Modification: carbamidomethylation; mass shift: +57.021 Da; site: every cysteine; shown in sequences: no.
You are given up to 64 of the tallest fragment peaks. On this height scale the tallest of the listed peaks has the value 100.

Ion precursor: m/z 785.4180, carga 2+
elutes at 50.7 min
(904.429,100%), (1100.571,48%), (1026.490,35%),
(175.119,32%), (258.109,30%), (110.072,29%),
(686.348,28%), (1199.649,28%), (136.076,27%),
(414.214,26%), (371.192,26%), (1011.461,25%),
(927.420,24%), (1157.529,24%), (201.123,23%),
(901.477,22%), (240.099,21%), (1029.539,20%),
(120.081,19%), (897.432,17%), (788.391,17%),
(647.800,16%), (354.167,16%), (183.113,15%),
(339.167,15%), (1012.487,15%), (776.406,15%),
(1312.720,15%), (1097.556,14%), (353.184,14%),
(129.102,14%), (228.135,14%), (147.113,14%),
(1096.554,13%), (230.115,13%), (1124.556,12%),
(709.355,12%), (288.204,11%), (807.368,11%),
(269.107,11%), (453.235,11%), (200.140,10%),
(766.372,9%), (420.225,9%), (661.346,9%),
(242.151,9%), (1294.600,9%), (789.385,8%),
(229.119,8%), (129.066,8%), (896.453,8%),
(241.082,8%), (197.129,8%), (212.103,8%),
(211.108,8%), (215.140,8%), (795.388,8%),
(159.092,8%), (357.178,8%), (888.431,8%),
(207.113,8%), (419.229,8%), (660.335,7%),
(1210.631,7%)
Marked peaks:
175.119 y1 +R
288.204 y2 +I
660.335 y5 +NEE
788.391 y6 +Q
901.477 y7 +L
1029.539 y8 +Q
1100.571 y9 +A
1199.649 y10 +V
1312.720 y11 +I
258.109 b2 +QE
371.192 b3 +I
240.099 b2-H2O
241.082 b2-NH3
353.184 b3-H2O
354.167 b3-NH3
453.235 b4-NH3
230.115 a2
776.406 p-H2O^2
Call: QEIVAQLQNEEIR (0.99)
Modifications: none | Molecular formula: C66H112N20O24 | Calculated monoisotopic mass: 1568.8158 Da | Precursor error: +3.6 ppm | Matched intensity: 33% | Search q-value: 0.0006 | Observed mass: 1568.821 Da | Specificity: one end was not made by the enzyme | Order not shown by the fragments: Q1-E2, N9-E11

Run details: The peptides result from digestion with trypsin. Fragmentation type: HCD.